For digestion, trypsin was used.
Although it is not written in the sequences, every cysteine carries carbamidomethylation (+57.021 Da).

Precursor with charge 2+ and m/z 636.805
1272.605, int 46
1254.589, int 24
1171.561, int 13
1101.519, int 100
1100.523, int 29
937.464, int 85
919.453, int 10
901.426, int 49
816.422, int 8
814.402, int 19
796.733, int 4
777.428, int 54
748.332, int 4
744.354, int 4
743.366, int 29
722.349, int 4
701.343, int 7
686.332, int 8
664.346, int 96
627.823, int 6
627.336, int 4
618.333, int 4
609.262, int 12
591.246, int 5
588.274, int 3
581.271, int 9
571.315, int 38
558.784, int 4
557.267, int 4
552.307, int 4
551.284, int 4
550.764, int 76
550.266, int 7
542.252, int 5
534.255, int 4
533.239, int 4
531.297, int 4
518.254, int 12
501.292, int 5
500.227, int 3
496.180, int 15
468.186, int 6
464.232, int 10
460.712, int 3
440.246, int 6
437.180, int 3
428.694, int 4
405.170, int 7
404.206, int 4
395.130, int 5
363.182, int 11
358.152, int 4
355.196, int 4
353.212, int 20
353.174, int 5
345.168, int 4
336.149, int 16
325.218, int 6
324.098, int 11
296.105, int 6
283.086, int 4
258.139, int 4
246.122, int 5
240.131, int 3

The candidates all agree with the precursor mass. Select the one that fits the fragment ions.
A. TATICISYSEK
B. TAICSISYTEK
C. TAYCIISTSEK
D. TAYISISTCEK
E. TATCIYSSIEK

C
Matched b and y ions: 4 for A, 4 for B, 11 for C, 4 for D and 3 for E.

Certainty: 99%
Peak labels: y2-H2O 258.139, int. YC-CO 296.105, int. YC 324.098, b3 336.149, y3-H2O 345.168, y3 363.182, int. YCI 437.180, y4 464.232, a4 468.186, b4 496.180, y9-NH3(2+) 542.252, int. YCII 550.266, y9(2+) 550.764, a5 581.271, b5-H2O 591.246, b5 609.262, y6 664.346, b6 722.349, y7 777.428, y8-H2O 919.453, y8 937.464, y9 1100.523, y10 1171.561, parent 1272.605